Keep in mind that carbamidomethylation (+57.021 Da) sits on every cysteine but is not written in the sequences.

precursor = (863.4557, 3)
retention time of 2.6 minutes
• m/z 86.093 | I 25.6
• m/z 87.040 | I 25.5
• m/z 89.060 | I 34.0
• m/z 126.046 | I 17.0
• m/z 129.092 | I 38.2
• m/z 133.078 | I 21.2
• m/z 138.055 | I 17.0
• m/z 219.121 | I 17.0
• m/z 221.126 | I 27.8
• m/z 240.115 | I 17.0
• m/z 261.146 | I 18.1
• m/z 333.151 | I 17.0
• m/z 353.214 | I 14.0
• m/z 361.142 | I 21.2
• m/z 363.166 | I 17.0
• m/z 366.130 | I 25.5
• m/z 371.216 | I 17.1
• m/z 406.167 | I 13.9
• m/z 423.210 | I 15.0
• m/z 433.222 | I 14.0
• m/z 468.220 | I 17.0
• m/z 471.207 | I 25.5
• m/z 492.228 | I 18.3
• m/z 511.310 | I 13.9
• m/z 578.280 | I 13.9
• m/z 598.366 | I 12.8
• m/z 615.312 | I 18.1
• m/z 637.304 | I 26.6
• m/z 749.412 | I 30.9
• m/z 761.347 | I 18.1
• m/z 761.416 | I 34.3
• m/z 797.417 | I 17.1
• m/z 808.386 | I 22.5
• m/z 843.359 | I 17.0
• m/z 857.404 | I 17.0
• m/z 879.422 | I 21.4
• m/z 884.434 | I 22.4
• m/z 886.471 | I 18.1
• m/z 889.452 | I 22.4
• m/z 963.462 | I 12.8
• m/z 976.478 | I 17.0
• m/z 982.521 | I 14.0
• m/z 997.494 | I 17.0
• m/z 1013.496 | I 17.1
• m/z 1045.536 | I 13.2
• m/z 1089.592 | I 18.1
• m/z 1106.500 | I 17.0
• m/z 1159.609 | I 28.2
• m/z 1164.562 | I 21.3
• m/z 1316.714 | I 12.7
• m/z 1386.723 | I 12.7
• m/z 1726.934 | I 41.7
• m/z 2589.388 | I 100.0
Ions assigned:
749.412: y7
886.471: y8
1159.609: y10
1386.723: y12
598.366: b5
761.416: b6
1089.592: b9
1316.714: b11
982.521: y9-NH3
353.214: b3-H2O
Ranking:
1. KEINLYQSLLNLCLHEGFVGIK (90%)
Monoisotopic mass: 2587.3832 Da
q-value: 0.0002
Measured neutral mass: 2587.345 Da
Stretches of unproven order: K1-L5, Q7-L9, C13-L14, E16-K22

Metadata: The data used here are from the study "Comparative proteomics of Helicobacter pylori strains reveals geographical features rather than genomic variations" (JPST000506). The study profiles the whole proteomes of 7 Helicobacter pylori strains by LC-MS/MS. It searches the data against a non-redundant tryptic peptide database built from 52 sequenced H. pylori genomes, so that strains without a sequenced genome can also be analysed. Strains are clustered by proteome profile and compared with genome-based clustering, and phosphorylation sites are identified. Conditions of this sample: organism: Helicobacter pylori. The digesting enzyme was trypsin.